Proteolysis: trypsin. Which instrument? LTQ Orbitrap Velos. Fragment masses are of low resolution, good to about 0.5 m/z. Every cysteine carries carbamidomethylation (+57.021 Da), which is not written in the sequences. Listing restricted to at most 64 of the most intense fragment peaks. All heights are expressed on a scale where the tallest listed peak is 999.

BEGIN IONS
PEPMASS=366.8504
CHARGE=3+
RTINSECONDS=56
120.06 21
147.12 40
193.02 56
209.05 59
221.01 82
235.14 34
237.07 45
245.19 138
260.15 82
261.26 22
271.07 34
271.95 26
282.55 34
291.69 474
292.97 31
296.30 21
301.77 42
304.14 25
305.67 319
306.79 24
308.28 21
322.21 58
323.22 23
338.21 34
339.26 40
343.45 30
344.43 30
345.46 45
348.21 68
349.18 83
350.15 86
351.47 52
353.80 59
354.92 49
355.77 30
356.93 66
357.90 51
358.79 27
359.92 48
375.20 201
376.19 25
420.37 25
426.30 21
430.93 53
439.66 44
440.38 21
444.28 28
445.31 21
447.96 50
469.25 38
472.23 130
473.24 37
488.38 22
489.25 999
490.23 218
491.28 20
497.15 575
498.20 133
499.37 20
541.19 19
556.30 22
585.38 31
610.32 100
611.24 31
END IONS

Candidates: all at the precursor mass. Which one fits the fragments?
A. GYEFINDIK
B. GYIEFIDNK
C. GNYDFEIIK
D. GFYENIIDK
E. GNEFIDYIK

A = GYEFINDIK. Matches (b and y ions) = 11 for A, 8 for B, 2 for C, 7 for D and 3 for E.

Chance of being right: 0.99
Peaks accounted for: 147.12 [y1], 260.15 [y2], 375.20 [y3], 489.25 [y4], 245.19 [y4++], 221.01 [b2], 350.15 [b3], 497.15 [b4], 610.32 [b5], 305.67 [b5++], 472.23 [y4-NH3], 120.06 [F immonium], 376.19 [y3 13C], 473.24 [y4-NH3 13C], 490.23 [y4 13C], 498.20 [b4 13C], 611.24 [b5 13C]